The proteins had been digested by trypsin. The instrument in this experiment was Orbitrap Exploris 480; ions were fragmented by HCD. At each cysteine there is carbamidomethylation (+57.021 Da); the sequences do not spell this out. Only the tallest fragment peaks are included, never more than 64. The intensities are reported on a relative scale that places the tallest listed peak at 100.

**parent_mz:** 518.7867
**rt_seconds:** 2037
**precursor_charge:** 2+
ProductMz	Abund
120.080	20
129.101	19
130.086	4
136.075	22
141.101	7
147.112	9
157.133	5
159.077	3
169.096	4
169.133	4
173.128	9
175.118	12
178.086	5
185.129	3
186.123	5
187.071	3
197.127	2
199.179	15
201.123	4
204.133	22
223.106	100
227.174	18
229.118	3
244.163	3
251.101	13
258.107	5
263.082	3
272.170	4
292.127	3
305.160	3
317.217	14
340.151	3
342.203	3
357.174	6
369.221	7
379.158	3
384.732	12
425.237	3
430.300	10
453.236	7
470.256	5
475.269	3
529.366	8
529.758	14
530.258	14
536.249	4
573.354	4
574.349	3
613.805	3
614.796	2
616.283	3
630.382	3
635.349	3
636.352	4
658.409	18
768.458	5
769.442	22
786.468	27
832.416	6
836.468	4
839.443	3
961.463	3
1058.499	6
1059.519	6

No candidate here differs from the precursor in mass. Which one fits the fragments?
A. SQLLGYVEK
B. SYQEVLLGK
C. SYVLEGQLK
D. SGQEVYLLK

Answer: B
Compare the matched b and y ions: 2 for A, 10 for B, 4 for C and 2 for D.

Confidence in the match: 0.99
Fragment ions:
147.112  y1
204.133  y2
317.217  y3
430.300  y4
529.366  y5
658.409  y6
786.468  y7
475.269  y8++
251.101  b2
379.158  b3
129.101  y1-H2O
130.086  y1-NH3
186.123  y2-H2O
768.458  y7-H2O
769.442  y7-NH3
384.732  y7-H2O++
223.106  a2
199.179  internal LL-CO
201.123  internal EV-CO
227.174  internal LL
229.118  internal EV
258.107  internal QE
292.127  internal YQ
342.203  internal EVL
357.174  internal QEV
470.256  internal QEVL
136.075  Imm-Y